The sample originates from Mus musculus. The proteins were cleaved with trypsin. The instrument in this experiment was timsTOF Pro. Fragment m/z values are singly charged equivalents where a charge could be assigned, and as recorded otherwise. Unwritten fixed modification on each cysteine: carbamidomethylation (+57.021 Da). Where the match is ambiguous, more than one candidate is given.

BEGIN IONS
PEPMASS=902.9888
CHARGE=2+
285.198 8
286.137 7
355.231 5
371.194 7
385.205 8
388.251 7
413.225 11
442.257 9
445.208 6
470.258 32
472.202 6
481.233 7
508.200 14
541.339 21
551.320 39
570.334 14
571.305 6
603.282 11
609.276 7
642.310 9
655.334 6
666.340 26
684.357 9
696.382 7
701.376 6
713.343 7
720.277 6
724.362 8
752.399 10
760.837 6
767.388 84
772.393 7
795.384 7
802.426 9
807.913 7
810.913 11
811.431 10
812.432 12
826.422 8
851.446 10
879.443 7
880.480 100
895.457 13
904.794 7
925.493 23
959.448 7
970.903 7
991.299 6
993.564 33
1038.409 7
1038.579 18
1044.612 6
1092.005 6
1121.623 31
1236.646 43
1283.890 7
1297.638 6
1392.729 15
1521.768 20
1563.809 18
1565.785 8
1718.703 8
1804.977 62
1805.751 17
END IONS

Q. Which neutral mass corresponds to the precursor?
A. The neutral mass is 1803.963 Da, from (m/z − 1.00728) × 2.

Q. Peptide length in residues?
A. Its length is 16 residues.

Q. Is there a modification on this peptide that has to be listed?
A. Nope.

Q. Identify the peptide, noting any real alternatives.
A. ALVEGVDQLLTDYQIK (confidence 0.99)

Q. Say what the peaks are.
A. int VEG 286.14 | int QLL 355.23 | int VEGV 385.21 | y3 388.25 | b5 470.26 | int TDYQ 508.20 | y4 551.32 | y5 666.34 | b7 684.36 | y13-H2O^2 752.40 | y6 767.39 | b8-NH3 795.38 | y14-NH3^2 802.43 | y14^2 810.91 | y7 880.48 | b9 925.49 | y8 993.56 | b10 1038.58 | y9 1121.62 | y10 1236.65 | y12 1392.73 | y13 1521.77

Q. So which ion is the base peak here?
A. The m/z 880.480 peak is y7, meaning the last 7 residues (LTDYQIK), charge 1+.

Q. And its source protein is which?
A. Complement C5 (C5, P06684), residues 1445 to 1460.

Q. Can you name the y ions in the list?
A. y3, y4, y5, y6, y7, y8, y9, y10, y12, y13 and y14.